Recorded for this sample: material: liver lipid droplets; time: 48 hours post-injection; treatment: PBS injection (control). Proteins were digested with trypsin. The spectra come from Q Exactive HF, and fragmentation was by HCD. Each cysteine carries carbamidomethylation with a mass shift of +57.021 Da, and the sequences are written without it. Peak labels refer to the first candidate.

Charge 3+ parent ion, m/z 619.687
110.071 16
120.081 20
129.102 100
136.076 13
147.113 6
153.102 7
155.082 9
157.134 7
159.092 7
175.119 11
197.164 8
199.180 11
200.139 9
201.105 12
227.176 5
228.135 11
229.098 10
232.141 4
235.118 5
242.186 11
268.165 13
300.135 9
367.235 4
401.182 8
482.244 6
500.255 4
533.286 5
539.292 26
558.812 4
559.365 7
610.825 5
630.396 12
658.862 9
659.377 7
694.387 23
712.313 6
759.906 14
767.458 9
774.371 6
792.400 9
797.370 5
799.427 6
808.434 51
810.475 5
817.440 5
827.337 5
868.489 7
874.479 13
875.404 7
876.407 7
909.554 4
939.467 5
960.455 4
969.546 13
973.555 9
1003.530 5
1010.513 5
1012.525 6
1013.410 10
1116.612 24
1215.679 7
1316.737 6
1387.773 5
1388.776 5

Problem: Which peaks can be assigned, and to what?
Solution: 175.12 y1 | 232.14 y2 | 559.37 y5 | 630.40 y6 | 767.46 y7 | 868.49 y8 | 969.55 y9 | 1116.61 y10 | 558.81 y10(2+) | 1215.68 y11 | 1316.74 y12 | 658.86 y12(2+) | 1387.77 y13 | 694.39 y13(2+) | 759.91 y14(2+) | 808.43 y15(2+) | 539.29 y15(3+) | 242.19 b2 | 799.43 y15-H2O(2+) | 401.18 internal PMAT | 500.26 internal PMATV | 110.07 Imm-H | 120.08 Imm-F | 1388.78 y13 13C

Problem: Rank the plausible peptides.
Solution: KIPMATVFTTHATLLGR
Match confidence: near certain